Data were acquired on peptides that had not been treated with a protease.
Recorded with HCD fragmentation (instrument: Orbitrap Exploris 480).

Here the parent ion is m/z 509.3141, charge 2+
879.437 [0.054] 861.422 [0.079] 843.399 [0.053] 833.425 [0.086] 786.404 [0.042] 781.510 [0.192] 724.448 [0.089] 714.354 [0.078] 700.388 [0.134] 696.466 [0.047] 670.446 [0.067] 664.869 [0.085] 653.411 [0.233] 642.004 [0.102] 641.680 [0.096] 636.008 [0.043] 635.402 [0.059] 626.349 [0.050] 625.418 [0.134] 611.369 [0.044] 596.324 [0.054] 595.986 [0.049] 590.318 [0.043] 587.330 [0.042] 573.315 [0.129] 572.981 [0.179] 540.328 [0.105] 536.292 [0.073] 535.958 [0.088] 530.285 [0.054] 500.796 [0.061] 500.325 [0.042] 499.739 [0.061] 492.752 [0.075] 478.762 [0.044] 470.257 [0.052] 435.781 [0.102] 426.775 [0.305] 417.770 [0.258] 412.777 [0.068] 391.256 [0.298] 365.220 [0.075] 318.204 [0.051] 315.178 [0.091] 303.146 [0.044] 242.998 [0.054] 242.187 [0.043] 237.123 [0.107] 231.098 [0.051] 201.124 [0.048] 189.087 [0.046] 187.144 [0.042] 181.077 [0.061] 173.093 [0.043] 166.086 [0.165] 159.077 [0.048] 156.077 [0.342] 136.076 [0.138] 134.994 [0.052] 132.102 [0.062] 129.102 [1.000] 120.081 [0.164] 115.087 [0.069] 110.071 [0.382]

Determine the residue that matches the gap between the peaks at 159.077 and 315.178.
The step is 156.101; arginine (R) has residue mass 156.101 and matches it.

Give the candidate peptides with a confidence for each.
SARPKLKAF
Posterior probability: 99%

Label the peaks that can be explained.
b8²⁺ = 426.775; b7²⁺ = 391.256; b8-H2O²⁺ = 417.770; b6 = 653.411; b7 = 781.510; y1 = 166.086; F immonium = 120.081; a6 = 625.418; y2 = 237.123; b5 = 540.328; b3 = 315.178; y3 = 365.220; p-NH3²⁺ = 500.796; b6-H2O = 635.402; b6-H2O²⁺ = 318.204; b2 = 159.077

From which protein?
Glutathione S-transferase P (GSTP1, P09211, Homo sapiens), residues 185 to 193.

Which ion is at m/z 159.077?
m/z: 159.077 | Ion: b2 | Description: the first 2 residues (SA), charge 1+